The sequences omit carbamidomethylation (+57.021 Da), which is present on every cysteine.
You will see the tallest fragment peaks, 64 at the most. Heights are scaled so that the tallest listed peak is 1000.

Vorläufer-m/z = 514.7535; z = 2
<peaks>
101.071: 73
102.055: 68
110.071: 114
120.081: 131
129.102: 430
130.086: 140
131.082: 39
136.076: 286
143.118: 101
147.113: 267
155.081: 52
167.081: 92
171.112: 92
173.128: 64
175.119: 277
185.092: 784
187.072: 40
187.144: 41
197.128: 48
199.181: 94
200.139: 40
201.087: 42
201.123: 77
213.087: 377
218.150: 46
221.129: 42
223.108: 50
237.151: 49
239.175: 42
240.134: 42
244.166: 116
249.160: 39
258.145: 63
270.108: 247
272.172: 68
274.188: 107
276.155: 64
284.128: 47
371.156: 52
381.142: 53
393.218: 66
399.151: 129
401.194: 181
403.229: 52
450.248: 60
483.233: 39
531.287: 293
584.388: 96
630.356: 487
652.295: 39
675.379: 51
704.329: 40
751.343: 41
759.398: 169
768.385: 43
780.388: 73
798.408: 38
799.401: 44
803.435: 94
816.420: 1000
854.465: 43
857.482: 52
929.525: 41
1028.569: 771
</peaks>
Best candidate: (+26.02)-DAGEVQEVR, medium, 75%; alternatively another sequence or form, very low, 25%
Peak assignments:
y1 175.12
y2 274.19
y3 403.23
y4 531.29
y5 630.36
y6 759.40
y7 816.42
b2 213.09
b3 270.11
b4 399.15
y7-H2O 798.41
b4-H2O 381.14
a2 185.09
a4 371.16
int(GE) 187.07
Imm-Q 101.07
Imm-E 102.06

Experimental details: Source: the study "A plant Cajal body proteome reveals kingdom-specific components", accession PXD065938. The sample comes from Nicotiana benthamiana. Conditions of this sample: material: leaf nuclear fractions and isolated Cajal bodies; extract: fluorescence-activated sorted nuclei and particles, crosslink reversed; method: label-free, Orbitrap Exploris 480, top20 HCD; pooled peak list. Digestion of the proteins employed trypsin. Processing: isotope clusters collapsed and converted to charge 1; other peaks left as measured.